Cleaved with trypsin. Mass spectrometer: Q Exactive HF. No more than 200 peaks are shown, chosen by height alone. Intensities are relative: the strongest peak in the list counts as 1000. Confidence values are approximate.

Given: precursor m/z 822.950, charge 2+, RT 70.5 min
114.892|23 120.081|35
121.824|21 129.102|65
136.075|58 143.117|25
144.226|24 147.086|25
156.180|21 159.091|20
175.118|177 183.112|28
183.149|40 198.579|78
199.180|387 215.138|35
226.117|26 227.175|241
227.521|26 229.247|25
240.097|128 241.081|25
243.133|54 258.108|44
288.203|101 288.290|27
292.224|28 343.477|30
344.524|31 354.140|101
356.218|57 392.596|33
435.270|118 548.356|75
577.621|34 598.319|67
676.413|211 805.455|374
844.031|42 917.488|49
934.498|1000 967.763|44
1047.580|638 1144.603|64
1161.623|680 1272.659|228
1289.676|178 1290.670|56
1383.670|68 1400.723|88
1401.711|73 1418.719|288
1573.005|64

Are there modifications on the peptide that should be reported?
No modifications to list.

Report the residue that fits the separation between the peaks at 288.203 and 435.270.
The residue matching the gap of 147.067 is phenylalanine (F), residue mass 147.068.

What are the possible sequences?
LLEQNLEEQLFLR (confidence 99%)

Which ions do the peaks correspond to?
120.081 imm(F) | 175.118 y1+ | 199.180 a2+ | 215.138 internal LE-CO | 227.175 b2+ | 240.097 internal EQ-H2O | 243.133 internal LE | 258.108 internal EQ | 288.203 y2+ | 356.218 b3+ | 435.270 y3+ | 548.356 y4+ | 598.319 b5+ | 676.413 y5+ | 805.455 y6+ | 934.498 y7+ | 1047.580 y8+ | 1144.603 y9-NH3+ | 1161.623 y9+ | 1272.659 y10-NH3+ | 1289.676 y10+ | 1290.670 y10+ isotope | 1400.723 y11-H2O+ | 1418.719 y11+